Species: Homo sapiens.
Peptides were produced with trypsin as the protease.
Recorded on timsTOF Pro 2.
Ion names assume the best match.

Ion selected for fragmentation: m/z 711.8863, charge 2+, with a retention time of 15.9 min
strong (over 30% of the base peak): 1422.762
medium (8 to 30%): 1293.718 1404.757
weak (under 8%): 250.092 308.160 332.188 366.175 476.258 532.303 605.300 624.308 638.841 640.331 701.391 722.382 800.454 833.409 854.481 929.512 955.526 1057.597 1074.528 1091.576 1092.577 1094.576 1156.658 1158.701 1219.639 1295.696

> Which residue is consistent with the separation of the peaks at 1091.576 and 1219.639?
The gap comes to 128.063. The residue that fits is glutamine (Q), residue mass 128.059.

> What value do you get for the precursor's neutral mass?
(m/z − 1.00728) × 2 = 1421.758 Da.

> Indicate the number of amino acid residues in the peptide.
12 amino acid residues.

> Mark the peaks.
332.188 is y_3, 701.391 is y_6, 800.454 is y_7, 929.512 is y_8, 1057.597 is y_9, 1156.658 is y_10, 1293.718 is y_11, 366.175 is b_3, 722.382 is b_6, 1091.576 is b_9, 1219.639 is b_10, 638.841 is b_11++, 476.258 is b_4-H2O, 605.300 is b_5-H2O, 833.409 is b_7-NH3, 1422.762 is p

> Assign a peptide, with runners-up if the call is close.
1) EHVKEVQQLQGK (99%)

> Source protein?
Ribosome-binding protein 1 (RRBP1, Q9P2E9), residues 768 to 779.